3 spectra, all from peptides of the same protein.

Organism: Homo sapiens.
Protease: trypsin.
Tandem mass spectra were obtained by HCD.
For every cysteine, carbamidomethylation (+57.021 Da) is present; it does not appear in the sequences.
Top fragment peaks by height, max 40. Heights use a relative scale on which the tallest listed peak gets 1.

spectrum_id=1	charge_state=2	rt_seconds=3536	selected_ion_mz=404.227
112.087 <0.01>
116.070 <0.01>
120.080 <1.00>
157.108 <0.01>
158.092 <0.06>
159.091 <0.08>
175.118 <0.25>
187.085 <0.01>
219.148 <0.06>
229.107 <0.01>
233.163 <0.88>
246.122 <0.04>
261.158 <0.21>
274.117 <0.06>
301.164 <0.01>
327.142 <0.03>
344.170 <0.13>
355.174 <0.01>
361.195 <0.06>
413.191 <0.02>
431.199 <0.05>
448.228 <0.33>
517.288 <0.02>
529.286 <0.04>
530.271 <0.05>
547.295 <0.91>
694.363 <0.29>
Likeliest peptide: LFVSWR
ID confidence: 0.99
Other possibilities: -
Interpreted peaks: 112.09 is imm(R-NH3) | 120.08 is imm(F) | 157.11 is y1-H2O | 158.09 is y1-NH3 | 159.09 is imm(W) | 175.12 is y1 | 233.16 is a2 | 246.12 is SW-CO internal | 261.16 is b2 | 274.12 is SW internal | 344.17 is y2-NH3 | 361.20 is y2 | 431.20 is y3-NH3 | 448.23 is y3 | 529.29 is y4-H2O | 530.27 is y4-NH3 | 547.30 is y4 | 694.36 is y5

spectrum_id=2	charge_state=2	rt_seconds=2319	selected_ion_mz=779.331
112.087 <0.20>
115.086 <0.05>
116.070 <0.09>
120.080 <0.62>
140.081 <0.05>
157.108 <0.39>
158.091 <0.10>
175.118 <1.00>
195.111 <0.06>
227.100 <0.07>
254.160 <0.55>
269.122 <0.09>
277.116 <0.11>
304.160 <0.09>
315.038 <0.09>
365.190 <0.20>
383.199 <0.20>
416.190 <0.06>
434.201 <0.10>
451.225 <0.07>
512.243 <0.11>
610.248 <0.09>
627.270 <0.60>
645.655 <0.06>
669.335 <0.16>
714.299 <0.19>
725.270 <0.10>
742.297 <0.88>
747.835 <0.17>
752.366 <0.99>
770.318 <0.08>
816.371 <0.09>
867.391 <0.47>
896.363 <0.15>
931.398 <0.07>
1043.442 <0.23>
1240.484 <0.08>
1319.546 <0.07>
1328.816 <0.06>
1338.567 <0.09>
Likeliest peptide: RPEEDDM[Oxidation]AFFER
ID confidence: 0.99
Other possibilities: -
Interpreted peaks: 112.09 is imm(R-NH3) | 120.08 is imm(F) | 157.11 is y1-H2O | 158.09 is y1-NH3 | 175.12 is y1 | 227.10 is PE internal | 254.16 is b2 | 277.12 is FE internal | 304.16 is y2 | 365.19 is b3-H2O | 383.20 is b3 | 434.20 is y3-NH3 | 451.23 is y3 | 512.24 is b4 | 610.25 is b5-NH3 | 627.27 is b5 | 669.34 is y5 | 714.30 is a6 | 725.27 is b6-NH3 | 742.30 is b6 | 752.37 is y6-CH4SO | 770.32 is precursor-H2O++ | 816.37 is y6 | 867.39 is y7-CH4SO | 931.40 is y7 | 1043.44 is b9-CH4SO | 1319.55 is b11-CH4SO

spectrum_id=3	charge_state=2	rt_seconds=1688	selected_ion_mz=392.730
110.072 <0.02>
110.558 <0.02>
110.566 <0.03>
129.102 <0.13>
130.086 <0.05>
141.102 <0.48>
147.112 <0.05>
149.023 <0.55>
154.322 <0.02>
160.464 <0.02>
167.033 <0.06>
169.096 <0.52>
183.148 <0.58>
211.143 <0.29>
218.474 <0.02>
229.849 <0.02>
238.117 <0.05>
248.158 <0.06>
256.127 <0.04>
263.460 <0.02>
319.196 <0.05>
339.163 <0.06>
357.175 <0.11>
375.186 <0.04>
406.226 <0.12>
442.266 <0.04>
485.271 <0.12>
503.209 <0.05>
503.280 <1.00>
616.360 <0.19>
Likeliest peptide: APLPSATK
ID confidence: 0.99
Other possibilities: -
Interpreted peaks: 129.10 is y1-H2O | 130.09 is y1-NH3 | 141.10 is a2 | 147.11 is y1 | 169.10 is b2 | 183.15 is PL-CO internal | 211.14 is PL internal | 238.12 is PSA-H2O internal | 248.16 is y2 | 256.13 is PSA internal | 319.20 is y3 | 357.18 is PSAT internal | 406.23 is y4 | 485.27 is y5-H2O | 503.28 is y5 | 616.36 is y6

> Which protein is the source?
Protein FAM221A (FAM221A, A4D161).

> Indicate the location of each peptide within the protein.
LFVSWR (54-59), RPEEDDMAFFER (260-271), APLPSATK (289-296).

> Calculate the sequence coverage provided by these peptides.
9% of the protein: 26 of 298 residues.